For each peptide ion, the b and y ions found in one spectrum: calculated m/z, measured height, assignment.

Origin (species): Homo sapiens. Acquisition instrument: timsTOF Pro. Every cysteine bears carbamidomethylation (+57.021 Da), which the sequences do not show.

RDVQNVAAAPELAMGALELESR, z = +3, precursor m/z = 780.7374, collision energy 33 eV
- 427.728: 88 = b8²⁺
- 613.305: 32 = b5
- 633.320: 20 = y5
- 668.354: 100 = b13²⁺
- 708.364: 92 = y13²⁺
- 746.404: 89 = y6
- 783.411: 43 = b7
- 817.441: 31 = y7
- 854.446: 58 = b17²⁺
- 854.448: 33 = b8
- 874.463: 52 = y8
- 921.475: 64 = y18²⁺
- 925.485: 47 = b9
- 1005.503: 43 = y9
- 1076.541: 17 = y10
- 1151.580: 46 = b11
- 1415.720: 91 = y13

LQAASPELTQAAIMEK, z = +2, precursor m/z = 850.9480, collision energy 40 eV
- 242.150: 63 = b2
- 313.187: 99 = b3
- 384.224: 54 = b4
- 407.196: 88 = y3
- 471.256: 99 = b5
- 568.309: 90 = b6
- 591.317: 13 = y5
- 662.354: 100 = y6
- 790.413: 63 = y7
- 810.436: 17 = b8
- 891.460: 79 = y8
- 911.483: 49 = b9
- 1004.544: 43 = y9
- 1230.640: 69 = y11
- 1317.672: 40 = y12
- 1388.709: 15 = y13
- 1459.746: 78 = y14

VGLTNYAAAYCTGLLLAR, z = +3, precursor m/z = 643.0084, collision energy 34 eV
- 359.240: 68 = y3
- 371.229: 29 = b4
- 452.258: 4 = y8²⁺
- 472.324: 56 = y4
- 585.408: 30 = y5
- 640.345: 16 = y12²⁺
- 642.430: 40 = y6
- 648.335: 47 = b6
- 719.372: 37 = b7
- 743.477: 100 = y7
- 790.409: 40 = b8
- 829.422: 20 = y15²⁺
- 861.446: 32 = b9
- 903.508: 74 = y8
- 1024.510: 23 = b10
- 1066.571: 35 = y9
- 1137.609: 14 = y10
- 1184.541: 67 = b11
- 1208.646: 13 = y11
- 1279.683: 4 = y12

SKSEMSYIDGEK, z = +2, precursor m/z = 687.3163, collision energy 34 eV
- 333.177: 61 = y3
- 432.209: 69 = b4
- 448.204: 46 = y4
- 561.288: 96 = y5
- 724.351: 77 = y6
- 811.383: 100 = y7
- 926.429: 65 = b8
- 942.424: 80 = y8
- 1041.456: 65 = b9
- 1071.466: 48 = y9
- 1158.498: 51 = y10

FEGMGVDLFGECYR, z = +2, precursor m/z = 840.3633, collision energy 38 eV
- 277.118: 57 = b2
- 334.140: 65 = b3
- 498.213: 100 = y3
- 621.270: 87 = b6
- 627.255: 33 = y4
- 684.277: 95 = y5
- 736.297: 38 = b7
- 831.345: 76 = y6
- 849.381: 32 = b8
- 944.429: 34 = y7
- 1059.456: 44 = y8
- 1158.525: 41 = y9
- 1215.546: 28 = y10
- 1346.587: 42 = y11
- 1403.608: 33 = y12

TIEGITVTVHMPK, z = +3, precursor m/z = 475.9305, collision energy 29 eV
- 215.139: 75 = b2
- 244.166: 83 = y2
- 375.206: 33 = y3
- 512.265: 100 = y4
- 611.333: 60 = y5
- 712.381: 47 = y6
- 811.449: 45 = y7
- 912.497: 66 = y8

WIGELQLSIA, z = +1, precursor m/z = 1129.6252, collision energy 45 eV
- 486.235: 45 = b4
- 531.314: 95 = y5
- 644.398: 31 = y6
- 727.377: 100 = b6
- 840.461: 80 = b7
- 927.493: 43 = b8
- 1040.578: 76 = b9

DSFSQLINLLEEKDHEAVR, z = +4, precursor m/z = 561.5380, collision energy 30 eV
- 474.267: 56 = y4
- 492.249: 100 = y8²⁺
- 556.770: 47 = y9²⁺
- 611.326: 82 = y5
- 613.312: 83 = y10²⁺
- 669.854: 73 = y11²⁺
- 678.309: 25 = b6
- 726.353: 39 = y6
- 726.876: 60 = y12²⁺
- 783.418: 71 = y13²⁺
- 839.960: 23 = y14²⁺
- 854.448: 40 = y7
- 983.490: 36 = y8
- 1112.533: 28 = y9
- 1225.617: 28 = y10

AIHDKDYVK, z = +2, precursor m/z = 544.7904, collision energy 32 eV
- 322.187: 60 = b3
- 409.245: 61 = y3
- 437.214: 60 = b4
- 565.309: 48 = b5
- 652.366: 100 = y5
- 680.336: 46 = b6
- 767.393: 37 = y6
- 843.400: 50 = b7
- 904.452: 49 = y7
- 942.468: 43 = b8

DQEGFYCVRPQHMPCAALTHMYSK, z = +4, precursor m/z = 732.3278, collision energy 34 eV
- 373.135: 87 = b3
- 397.208: 70 = y3
- 440.223: 38 = y7²⁺
- 639.802: 70 = y11²⁺
- 665.308: 48 = y5
- 759.333: 55 = b12²⁺
- 766.355: 97 = y6
- 879.439: 100 = y7
- 950.476: 50 = y8
- 1021.514: 57 = y9
- 1131.498: 92 = b19²⁺
- 1278.597: 60 = y11

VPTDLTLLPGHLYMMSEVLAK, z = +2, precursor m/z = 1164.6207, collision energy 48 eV
- 413.203: 73 = b4
- 526.287: 70 = b5
- 627.335: 72 = b6
- 740.419: 100 = b7
- 853.503: 69 = b8
- 1378.686: 8 = y12
- 1475.739: 52 = y13
- 1588.823: 39 = y14

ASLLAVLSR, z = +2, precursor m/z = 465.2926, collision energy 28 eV
- 262.151: 34 = y2
- 375.235: 58 = y3
- 385.245: 52 = b4
- 474.303: 47 = y4
- 545.341: 98 = y5
- 658.425: 100 = y6
- 771.509: 41 = y7
- 858.541: 36 = y8

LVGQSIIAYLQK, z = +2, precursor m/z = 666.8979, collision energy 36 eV
- 213.160: 23 = b2
- 270.181: 13 = b3
- 275.171: 17 = y2
- 388.255: 10 = y3
- 398.240: 14 = b4
- 485.272: 18 = b5
- 551.319: 13 = y4
- 598.356: 12 = b6
- 622.356: 67 = y5
- 711.440: 24 = b7
- 735.440: 100 = y6
- 782.477: 15 = b8
- 848.524: 74 = y7
- 935.556: 77 = y8
- 945.540: 11 = b9
- 1058.625: 9 = b10
- 1063.615: 16 = y9
- 1120.636: 79 = y10
- 1219.704: 13 = y11